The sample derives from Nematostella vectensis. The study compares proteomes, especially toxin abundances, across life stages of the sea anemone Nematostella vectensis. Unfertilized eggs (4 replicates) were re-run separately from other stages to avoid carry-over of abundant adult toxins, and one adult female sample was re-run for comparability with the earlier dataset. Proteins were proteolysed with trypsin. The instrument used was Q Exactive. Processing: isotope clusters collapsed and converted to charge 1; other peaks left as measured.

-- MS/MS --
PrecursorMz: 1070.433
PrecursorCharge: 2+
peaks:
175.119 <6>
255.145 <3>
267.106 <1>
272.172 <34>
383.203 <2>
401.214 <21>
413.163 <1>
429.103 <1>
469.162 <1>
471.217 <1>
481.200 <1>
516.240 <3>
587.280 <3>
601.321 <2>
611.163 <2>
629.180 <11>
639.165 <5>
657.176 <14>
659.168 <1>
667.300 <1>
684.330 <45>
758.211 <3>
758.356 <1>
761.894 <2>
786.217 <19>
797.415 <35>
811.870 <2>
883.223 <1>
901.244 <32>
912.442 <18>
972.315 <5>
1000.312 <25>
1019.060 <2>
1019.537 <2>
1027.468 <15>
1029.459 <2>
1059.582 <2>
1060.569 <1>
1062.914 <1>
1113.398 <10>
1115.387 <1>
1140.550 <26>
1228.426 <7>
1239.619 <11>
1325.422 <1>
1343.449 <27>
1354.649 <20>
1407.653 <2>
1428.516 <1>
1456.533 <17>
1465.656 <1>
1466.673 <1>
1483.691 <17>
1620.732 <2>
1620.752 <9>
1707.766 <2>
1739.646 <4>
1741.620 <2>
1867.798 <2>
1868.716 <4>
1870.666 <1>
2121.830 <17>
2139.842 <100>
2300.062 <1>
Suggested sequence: C[Pyro-carbamidomethyl]EC[Carbamidomethyl]SHEDVLDDLPADEPR
Confidence in the match: 75%
Neutral mass: 2138.851 Da
Fragment annotation:
684.330 y6
797.415 y7
272.172 y2
901.244 b7
1343.449 b11
1140.550 y10
1000.312 b8
401.214 y3
1354.649 y12
786.217 b6
912.442 y8
1456.533 b12
1483.691 y13
1027.468 y9
657.176 b5
1239.619 y11
629.180 a5
1113.398 b9
1620.752 y14
1228.426 b10
175.119 y1
972.315 a8
639.165 b5-H2O
1739.646 b15
516.240 y4
255.145 y2-NH3
587.280 y5
383.203 y3-H2O
1867.798 y16
1466.673 y13-NH3
667.300 y6-NH3
267.106 int. HE
413.163 int. PADE